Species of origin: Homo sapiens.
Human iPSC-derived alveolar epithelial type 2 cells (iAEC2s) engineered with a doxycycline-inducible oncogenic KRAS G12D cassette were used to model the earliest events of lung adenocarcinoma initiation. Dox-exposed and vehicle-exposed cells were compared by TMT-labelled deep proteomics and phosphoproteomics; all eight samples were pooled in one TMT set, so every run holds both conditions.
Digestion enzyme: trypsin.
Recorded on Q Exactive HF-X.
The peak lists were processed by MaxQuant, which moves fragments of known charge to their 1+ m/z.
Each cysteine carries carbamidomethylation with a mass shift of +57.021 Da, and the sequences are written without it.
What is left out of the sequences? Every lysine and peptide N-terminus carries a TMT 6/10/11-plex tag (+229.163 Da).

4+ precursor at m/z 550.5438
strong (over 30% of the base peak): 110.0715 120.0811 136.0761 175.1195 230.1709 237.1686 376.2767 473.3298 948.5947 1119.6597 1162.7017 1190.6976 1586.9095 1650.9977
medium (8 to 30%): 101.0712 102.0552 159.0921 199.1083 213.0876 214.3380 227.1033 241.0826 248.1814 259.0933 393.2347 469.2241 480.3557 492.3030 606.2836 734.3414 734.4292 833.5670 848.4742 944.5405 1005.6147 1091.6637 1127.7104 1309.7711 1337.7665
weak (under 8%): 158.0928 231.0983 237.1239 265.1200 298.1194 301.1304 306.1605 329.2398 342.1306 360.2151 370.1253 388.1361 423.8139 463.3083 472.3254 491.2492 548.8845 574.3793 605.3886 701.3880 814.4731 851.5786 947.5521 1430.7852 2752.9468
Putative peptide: VFKN(deam)GNAFQQHYMR (prob. 98%)
Molecular formula: C94[13C]8H153N25[15N]2O25S
Calculated mass: 2198.1461 Da
Error: +0.0 ppm
Share of listed intensity explained: 51%
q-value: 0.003
Protein: Pogo transposable element with ZNF domain (POGZ, Q7Z3K3)
Protein positions: 627-640
Fragment annotation: cleaved tag (230.17), immonium H (110.07), b6 (1119.66), immonium Y (136.08), immonium F (120.08), b4 (948.59), y1 (175.12), a7 (1162.70), b7 (1190.70), y4 (606.28), y3 (469.22), a6 (1091.66), b5 (1005.61), b3 (833.57), a8 (1309.77), immonium Q (101.07), y5 (734.34), b8 (1337.77), y1-NH3 (158.09), y2 (306.16), b1 (329.24)